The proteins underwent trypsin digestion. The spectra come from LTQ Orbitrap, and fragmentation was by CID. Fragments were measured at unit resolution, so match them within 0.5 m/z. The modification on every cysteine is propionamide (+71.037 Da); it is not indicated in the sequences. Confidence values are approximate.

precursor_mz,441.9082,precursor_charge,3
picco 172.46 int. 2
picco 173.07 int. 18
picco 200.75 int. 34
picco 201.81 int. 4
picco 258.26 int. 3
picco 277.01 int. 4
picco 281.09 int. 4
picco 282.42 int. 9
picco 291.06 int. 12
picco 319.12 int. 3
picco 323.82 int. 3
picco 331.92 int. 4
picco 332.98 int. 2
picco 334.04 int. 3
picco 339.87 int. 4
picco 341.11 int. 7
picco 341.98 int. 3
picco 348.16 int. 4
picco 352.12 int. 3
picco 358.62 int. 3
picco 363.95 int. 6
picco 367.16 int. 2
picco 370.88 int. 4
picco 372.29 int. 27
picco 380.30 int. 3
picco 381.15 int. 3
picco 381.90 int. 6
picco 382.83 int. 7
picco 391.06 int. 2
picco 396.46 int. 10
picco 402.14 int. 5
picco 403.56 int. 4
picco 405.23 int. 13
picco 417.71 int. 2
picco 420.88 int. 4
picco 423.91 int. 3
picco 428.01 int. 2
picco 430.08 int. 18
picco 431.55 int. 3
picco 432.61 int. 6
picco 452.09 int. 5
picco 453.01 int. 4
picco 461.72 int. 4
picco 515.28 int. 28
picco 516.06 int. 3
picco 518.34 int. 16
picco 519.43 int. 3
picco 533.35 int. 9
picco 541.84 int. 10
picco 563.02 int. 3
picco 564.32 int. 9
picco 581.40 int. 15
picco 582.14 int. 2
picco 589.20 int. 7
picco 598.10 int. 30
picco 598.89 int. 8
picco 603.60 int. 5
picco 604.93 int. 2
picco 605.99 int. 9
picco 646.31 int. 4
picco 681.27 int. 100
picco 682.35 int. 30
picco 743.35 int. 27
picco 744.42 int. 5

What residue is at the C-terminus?
Lysine (K)

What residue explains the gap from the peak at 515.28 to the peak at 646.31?
The observed gap, 131.03, agrees with the residue mass of methionine (M), 131.04.

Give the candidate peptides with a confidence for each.
1. KSVHEPMPTGLK (0.99)

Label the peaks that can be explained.
291.06 -> b5^2 | 372.29 -> y7^2 | 396.46 -> b7-H2O^2 | 405.23 -> b7^2 | 452.09 -> b4 | 515.28 -> y5 | 564.32 -> b5-NH3 | 581.40 -> b5 | 598.10 -> y11^2 | 646.31 -> y6 | 743.35 -> y7 | 744.42 -> y7+i